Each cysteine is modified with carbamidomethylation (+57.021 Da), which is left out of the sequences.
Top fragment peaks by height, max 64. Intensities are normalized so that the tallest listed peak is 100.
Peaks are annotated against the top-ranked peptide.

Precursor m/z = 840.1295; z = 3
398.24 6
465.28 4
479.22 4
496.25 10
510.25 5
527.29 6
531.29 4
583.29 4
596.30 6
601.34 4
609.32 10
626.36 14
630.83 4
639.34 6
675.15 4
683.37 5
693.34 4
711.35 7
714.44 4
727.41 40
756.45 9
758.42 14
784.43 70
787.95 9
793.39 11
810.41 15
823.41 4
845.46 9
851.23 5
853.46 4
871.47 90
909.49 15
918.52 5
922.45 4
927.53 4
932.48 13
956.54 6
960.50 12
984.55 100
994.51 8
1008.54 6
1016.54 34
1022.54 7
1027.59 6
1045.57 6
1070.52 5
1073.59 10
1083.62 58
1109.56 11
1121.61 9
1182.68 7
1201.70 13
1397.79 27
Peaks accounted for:
mz,ion
531.29,y4
727.41,y6
784.43,y7
871.47,y8
984.55,y9
1083.62,y10
1182.68,y11
1397.79,y13
918.52,y17++
398.24,b4
527.29,b5
626.36,b6
683.37,b7
1022.54,b10
1121.61,b11
853.46,y8-H2O
909.49,y17-H2O++
510.25,b5-NH3
609.32,b6-NH3
Peptide candidates:
1. GNILEVGPQNVSQVVLSGPVLNER (confidence 99%)
Modifications: none | Monoisotopic mass: 2517.3551 Da | Precursor error: +4.6 ppm | Matched intensity: 64% | Cleavages seen: 13 of 23 | Residues whose order the peaks leave open: G1-L4, P8-N10, S12-Q13, P19-V20, L21-R24

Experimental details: This sample is of Arabidopsis thaliana origin. Digestion protease: trypsin. Instrument for these spectra: Q Exactive.